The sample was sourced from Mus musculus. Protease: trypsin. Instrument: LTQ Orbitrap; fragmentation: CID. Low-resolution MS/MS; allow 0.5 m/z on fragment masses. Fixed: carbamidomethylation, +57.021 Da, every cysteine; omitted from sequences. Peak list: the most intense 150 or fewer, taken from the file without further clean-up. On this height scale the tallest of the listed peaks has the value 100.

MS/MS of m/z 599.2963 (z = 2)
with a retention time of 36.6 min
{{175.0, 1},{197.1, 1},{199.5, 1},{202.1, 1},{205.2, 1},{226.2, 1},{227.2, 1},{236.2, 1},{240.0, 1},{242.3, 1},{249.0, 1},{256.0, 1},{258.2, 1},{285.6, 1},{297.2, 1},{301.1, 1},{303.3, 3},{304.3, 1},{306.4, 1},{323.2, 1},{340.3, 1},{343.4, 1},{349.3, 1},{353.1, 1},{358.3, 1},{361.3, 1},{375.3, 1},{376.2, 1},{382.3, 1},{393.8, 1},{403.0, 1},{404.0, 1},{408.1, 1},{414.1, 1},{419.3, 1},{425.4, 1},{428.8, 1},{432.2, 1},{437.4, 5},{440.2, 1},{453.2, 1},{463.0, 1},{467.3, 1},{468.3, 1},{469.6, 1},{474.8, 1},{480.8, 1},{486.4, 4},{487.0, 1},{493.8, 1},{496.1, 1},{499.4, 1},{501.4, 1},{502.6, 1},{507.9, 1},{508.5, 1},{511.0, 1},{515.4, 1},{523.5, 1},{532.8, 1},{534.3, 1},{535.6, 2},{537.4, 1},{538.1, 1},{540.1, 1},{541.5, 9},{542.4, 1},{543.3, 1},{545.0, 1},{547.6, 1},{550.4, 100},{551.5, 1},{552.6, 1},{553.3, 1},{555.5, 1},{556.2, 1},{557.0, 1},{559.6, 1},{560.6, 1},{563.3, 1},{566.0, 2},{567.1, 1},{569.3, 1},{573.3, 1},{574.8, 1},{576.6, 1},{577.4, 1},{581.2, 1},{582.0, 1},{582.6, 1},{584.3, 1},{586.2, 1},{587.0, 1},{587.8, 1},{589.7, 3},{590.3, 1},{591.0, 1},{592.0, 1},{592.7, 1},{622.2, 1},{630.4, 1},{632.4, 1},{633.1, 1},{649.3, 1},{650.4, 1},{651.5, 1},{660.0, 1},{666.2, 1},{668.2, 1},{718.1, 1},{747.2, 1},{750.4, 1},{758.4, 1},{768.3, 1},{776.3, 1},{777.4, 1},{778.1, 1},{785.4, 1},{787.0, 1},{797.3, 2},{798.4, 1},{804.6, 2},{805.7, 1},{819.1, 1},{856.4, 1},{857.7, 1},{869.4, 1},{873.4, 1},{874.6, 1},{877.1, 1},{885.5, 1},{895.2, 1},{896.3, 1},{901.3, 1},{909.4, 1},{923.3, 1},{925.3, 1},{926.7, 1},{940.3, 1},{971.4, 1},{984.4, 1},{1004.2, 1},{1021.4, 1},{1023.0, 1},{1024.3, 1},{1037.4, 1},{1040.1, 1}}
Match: LLS[Phospho]GDSIEKR
Match confidence: probable
Mods: phosphorylation on S3; Calculated mass: 1196.5802 Da; Intensity explained: 65%; Bonds covered: 3 of 9; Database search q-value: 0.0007; Source protein: Microtubule-associated serine/threonine-protein kinase 2 (Mast2, Q60592); Taxon: Mus musculus
Identified fragments: 303.3 [y2], 486.4 [y8 2+], 566.0 [b5], 437.4 [y8-H3PO4 2+], 797.3 [b8-H3PO4], 550.4 [parent-H3PO4 2+], 567.1 [b5 isotope], 798.4 [b8-H3PO4 isotope]